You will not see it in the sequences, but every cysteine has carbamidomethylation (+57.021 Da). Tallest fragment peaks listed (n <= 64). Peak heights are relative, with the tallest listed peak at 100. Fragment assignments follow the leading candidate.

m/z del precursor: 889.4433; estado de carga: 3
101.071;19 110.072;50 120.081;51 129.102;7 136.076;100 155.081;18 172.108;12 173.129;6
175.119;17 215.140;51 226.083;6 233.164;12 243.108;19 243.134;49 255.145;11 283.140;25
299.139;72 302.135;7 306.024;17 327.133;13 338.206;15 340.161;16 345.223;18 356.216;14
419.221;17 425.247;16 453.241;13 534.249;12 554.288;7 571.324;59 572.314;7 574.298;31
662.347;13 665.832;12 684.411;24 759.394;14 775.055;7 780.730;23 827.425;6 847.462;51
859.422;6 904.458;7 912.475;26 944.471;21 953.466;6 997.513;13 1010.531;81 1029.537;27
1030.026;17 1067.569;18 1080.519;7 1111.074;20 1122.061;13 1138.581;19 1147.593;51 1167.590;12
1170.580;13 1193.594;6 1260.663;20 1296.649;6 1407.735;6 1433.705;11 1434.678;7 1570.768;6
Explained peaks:
136.076,imm(Y)
1010.531,y8
299.139,a2
571.324,y5
847.462,y7
120.081,imm(F)
1147.593,y9
110.072,imm(H)
574.298,y9++
1029.537,y17++
912.475,y15-CH4SO++
283.140,PGQ internal
684.411,y6
780.730,y20+++
944.471,y15++
1260.663,y10
243.108,GQG internal
101.071,imm(Q)
155.081,PG internal
345.223,y3
175.119,y1
340.161,PGQG internal
453.241,PGQGL internal
1170.580,y20++
327.133,b2
1122.061,y19++
554.288,y5-NH3
859.422,y13++
1407.735,y11
827.425,y13-CH4SO++
Proposed sequence: YYPGQGLGLM[+15.9949]YFIHYYLPEGLR
Confidence: confident, 99%
Error: +1.6 ppm; Share of listed intensity explained: 66%; Organism: Homo sapiens; Residues whose order the peaks leave open: G4-Q5, G6-L7, G8-L9, M10-Y11, P18-E19, G20-L21
Looks chimeric with: EILFSVDSSINQSIGGVILFHETLYQKDSQGK (4+), giving b2 243.134, b3 356.216, y4 419.221, y5 534.249, y6 662.347, y8 953.466, y11 1296.649, y12 1433.705

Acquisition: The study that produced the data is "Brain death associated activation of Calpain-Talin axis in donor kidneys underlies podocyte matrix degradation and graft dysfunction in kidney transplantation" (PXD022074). Sample from Homo sapiens. Proteins were digested with trypsin. The instrument used was Q Exactive HF.